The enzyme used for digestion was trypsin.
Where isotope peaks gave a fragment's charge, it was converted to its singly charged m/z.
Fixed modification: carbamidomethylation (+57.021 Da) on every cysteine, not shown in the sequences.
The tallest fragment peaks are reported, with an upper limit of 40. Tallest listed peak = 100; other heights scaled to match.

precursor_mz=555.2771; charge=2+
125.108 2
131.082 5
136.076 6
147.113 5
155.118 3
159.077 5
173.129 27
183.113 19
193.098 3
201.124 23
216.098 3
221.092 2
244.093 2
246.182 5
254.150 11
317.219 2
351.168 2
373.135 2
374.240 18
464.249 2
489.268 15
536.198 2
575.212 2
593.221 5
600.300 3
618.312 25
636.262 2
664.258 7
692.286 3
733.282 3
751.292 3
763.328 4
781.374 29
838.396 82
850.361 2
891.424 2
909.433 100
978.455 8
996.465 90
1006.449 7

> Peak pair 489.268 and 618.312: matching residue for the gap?
The difference is 129.044, which corresponds to glutamate (E), residue mass 129.043.

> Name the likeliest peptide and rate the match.
LSAGYEDGAVK - 99%

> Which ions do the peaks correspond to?
* 131.082 = internal SA-CO
* 136.076 = imm Y
* 147.113 = y1
* 159.077 = internal SA
* 173.129 = a2
* 183.113 = b2-H2O
* 193.098 = internal GY-CO
* 201.124 = b2
* 216.098 = internal SAG
* 221.092 = internal GY
* 244.093 = internal DGA
* 246.182 = y2
* 254.150 = b3-H2O
* 317.219 = y3
* 373.135 = internal EDGA
* 374.240 = y4
* 489.268 = y5
* 600.300 = y6-H2O
* 618.312 = y6
* 781.374 = y7
* 838.396 = y8
* 891.424 = y9-H2O
* 909.433 = y9
* 978.455 = y10-H2O
* 996.465 = y10

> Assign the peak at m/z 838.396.
That peak, m/z 838.396, is y8: the last 8 residues (GYEDGAVK), charge 1+.

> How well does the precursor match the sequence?
The deviation from the calculated m/z of 555.2773 is -0.4 ppm.

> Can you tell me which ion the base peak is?
The signal at m/z 909.433 is annotated y9: the last 9 residues (AGYEDGAVK), charge 1+.